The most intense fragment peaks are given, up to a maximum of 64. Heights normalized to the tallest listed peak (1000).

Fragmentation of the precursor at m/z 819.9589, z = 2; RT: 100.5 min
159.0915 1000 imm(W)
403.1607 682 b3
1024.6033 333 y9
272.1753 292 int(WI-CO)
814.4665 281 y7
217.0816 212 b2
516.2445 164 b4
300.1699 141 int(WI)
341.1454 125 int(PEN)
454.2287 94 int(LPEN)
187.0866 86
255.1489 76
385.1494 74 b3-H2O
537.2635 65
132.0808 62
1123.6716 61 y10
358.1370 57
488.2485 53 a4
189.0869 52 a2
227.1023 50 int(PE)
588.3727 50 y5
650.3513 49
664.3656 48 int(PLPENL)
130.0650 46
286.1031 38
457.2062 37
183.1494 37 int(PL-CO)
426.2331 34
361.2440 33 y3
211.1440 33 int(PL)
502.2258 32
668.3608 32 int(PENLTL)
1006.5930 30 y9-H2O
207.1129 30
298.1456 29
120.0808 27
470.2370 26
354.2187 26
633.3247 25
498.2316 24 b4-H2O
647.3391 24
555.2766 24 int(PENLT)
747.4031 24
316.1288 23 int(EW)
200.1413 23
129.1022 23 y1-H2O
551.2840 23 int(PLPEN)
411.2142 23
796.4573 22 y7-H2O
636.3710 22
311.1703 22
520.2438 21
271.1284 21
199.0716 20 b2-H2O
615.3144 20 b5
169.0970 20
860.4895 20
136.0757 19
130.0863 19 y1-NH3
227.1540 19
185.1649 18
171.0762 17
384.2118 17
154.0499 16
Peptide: SEWIVPLPENLTLK (0.99)
Chemical formula: C77H123N17O22; Intensity explained: 79%; Cleavages seen: 7 of 13; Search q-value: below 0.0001; Protein's organism: Priestia megaterium; Neutral mass: 1637.903 Da

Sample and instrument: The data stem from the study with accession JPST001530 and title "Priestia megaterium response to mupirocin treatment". Source organism: Priestia megaterium NBRC 15308 = ATCC 14581. The sample: strain: NBRC 15308 (ATCC 14581). Digestion was done with trypsin. The instrument was Q Exactive.